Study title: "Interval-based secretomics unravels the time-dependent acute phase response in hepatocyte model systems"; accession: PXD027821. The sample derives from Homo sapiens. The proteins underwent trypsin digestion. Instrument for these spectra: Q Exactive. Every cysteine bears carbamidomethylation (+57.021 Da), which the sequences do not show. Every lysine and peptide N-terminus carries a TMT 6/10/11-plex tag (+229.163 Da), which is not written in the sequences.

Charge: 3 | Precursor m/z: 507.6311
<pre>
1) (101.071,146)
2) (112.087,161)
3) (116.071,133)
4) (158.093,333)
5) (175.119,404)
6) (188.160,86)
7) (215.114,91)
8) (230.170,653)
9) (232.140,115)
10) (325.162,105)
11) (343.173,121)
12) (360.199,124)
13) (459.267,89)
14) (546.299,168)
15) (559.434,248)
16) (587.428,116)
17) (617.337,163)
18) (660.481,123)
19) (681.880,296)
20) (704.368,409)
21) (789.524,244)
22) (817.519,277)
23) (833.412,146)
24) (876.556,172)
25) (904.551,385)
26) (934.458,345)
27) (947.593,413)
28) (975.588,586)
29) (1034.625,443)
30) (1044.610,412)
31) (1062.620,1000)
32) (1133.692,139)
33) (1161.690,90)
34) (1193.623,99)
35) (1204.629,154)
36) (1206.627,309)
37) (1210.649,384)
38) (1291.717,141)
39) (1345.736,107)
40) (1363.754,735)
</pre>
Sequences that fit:
  KTESASVQGR, high, 99%
Modified residues: only the fixed ones; Chemical formula: C58[13C]8H115N17[15N]2O21; Monoisotopic mass: 1519.8724 Da; Cleavages seen: 9 of 9; Species: Homo sapiens
Fragment assignments: 101.071 is immonium Q; 112.087 is immonium R-NH3; 158.093 is y1-NH3; 175.119 is y1; 215.114 is y2-NH3; 230.170 is tag ion; 232.140 is y2; 343.173 is y3-NH3; 360.199 is y3; 459.267 is y4; 546.299 is y5; 559.434 is a1; 587.428 is b1; 617.337 is y6; 660.481 is a2; 704.368 is y7; 789.524 is a3; 817.519 is b3; 833.412 is y8; 876.556 is a4; 904.551 is b4; 934.458 is y9; 947.593 is a5; 975.588 is b5; 1034.625 is a6; 1044.610 is b6-H2O; 1062.620 is b6; 1133.692 is a7; 1161.690 is b7